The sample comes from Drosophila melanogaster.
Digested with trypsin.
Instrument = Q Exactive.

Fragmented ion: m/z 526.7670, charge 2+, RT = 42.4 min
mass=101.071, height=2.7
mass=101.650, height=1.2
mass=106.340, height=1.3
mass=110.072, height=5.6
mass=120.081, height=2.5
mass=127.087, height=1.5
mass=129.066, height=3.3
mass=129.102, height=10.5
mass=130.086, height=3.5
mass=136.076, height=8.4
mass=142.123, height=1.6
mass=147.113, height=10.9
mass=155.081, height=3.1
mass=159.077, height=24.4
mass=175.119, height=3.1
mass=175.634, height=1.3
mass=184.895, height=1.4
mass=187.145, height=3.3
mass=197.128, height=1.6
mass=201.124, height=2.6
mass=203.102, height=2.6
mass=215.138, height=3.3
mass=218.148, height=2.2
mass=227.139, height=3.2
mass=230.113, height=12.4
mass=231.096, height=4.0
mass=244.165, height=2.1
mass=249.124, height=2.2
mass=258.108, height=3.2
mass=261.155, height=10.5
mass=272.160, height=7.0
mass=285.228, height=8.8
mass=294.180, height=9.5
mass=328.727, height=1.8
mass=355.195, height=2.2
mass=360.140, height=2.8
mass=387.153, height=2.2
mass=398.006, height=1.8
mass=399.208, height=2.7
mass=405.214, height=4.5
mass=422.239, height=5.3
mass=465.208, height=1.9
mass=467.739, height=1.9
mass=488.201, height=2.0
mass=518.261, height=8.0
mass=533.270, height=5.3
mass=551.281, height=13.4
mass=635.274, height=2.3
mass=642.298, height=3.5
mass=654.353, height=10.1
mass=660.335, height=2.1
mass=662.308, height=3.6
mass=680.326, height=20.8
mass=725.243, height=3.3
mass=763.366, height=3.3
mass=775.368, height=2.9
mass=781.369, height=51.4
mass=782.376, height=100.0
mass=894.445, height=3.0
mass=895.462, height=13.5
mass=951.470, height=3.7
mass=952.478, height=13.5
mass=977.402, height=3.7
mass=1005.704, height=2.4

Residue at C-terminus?
K, lysine.

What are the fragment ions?
- 147.113: y1 +K
- 294.180: y2 +F
- 422.239: y3 +Q
- 551.281: y4 +E
- 680.326: y5 +E
- 781.369: y6 +T
- 894.445: y7 +I
- 951.470: y8 +G
- 159.077: b2 +TG
- 272.160: b3 +I
- 129.102: y1-H2O
- 130.086: y1-NH3
- 405.214: y3-NH3
- 533.270: y4-H2O
- 662.308: y5-H2O
- 763.366: y6-H2O
- 355.195: b4-H2O
- 244.165: a3
- 360.140: internal TEE
- 101.071: Imm-Q
- 120.081: Imm-F

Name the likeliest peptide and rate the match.
TGITEEQFK
Reliability: very high, 99%

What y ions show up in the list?
y1, y2, y3, y4, y5, y6, y7 and y8.